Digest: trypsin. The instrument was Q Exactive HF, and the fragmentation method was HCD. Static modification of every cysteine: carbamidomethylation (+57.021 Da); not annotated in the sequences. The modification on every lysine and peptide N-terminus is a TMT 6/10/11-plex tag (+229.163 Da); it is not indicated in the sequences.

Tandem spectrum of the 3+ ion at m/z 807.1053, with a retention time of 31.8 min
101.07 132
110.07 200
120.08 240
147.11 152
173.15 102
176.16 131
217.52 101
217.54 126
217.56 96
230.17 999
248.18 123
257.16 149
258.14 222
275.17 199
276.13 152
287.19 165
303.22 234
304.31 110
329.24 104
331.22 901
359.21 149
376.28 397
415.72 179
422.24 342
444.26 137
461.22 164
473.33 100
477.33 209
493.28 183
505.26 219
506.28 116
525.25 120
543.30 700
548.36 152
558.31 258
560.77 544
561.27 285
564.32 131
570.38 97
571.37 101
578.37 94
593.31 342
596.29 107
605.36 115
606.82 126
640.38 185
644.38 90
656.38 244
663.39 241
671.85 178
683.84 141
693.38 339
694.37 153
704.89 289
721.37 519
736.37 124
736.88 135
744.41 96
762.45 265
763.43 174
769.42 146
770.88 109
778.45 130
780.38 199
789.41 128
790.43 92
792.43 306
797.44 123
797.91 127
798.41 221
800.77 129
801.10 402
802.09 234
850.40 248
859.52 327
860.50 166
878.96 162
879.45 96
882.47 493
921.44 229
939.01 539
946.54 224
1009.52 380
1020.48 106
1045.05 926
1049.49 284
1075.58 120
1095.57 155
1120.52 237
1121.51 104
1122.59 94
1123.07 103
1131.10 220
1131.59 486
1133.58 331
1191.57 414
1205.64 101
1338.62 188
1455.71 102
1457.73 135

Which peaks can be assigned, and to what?
whole tag	230.17
a1	303.22
b1	331.22
y1	376.28
y2	477.33
b3	543.30
y7(2+)	640.38
b4	656.38
y4	663.39
y8(2+)	704.89
y9(2+)	769.42
parent-H2O(3+)	801.10
b11(2+)	878.96
b6	882.47
y12(2+)	939.01
y14(2+)	1045.05

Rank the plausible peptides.
TPDLPEEECVKGETK [0.99]

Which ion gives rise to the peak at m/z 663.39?
The ion observed at m/z 663.39 is y4. It represents the last 4 residues (GETK), charge 1+.

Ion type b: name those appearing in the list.
b1, b3, b4, b6 and b11.

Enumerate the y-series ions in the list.
y1, y2, y4, y7, y8, y9, y12 and y14.

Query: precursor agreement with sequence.
By calculation the m/z is 807.1046, which means an error of +0.8 ppm.